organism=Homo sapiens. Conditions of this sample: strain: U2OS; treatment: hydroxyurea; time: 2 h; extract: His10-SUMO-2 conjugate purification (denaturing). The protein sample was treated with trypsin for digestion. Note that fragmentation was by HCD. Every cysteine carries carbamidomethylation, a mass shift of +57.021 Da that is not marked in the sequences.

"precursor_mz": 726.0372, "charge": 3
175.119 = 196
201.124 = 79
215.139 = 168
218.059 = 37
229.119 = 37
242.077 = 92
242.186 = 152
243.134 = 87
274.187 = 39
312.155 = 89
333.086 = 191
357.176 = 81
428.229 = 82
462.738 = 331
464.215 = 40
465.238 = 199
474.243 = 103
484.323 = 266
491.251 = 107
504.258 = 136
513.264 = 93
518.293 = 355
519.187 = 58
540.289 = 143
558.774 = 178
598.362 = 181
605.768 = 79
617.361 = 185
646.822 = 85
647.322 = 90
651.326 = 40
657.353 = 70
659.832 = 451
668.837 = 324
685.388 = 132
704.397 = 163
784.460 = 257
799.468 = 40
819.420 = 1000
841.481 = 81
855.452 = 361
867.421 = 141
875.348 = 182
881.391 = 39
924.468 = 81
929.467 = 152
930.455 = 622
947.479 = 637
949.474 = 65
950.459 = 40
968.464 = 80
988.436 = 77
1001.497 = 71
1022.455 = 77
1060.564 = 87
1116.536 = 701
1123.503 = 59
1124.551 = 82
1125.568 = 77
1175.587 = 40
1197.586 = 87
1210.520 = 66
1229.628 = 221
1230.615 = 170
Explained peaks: 518.293 -> y5, 617.361 -> y6 +V, 704.397 -> y7 +S, 819.420 -> y8 +N(deam), 947.479 -> y9 +Q, 474.243 -> y9²⁺, 1060.564 -> y10 +I, 1175.587 -> y11 +D, 242.186 -> b2 +KL, 598.362 -> b6, 685.388 -> b7 +S, 784.460 -> b8 +V, 841.481 -> b9 +G, 1001.497 -> b10 +C, 1116.536 -> b11 +D, 558.774 -> b11²⁺, 1229.628 -> b12 +I, 929.467 -> y9-H2O, 930.455 -> y9-NH3, 465.238 -> y9-H2O²⁺, 201.124 -> internal-DI-CO, 218.059 -> internal-GC, 229.119 -> internal-DI, 333.086 -> internal-GCD, 357.176 -> internal-DIQ
What it could be:
  KLPTSASVGCDIQN(deam)SVGSNIK [0.99]
Mods: deamidation on N14 | Chemical formula: C90H154N26O34S | Calculated mass: 2175.0841 Da | Mass error: +2.6 ppm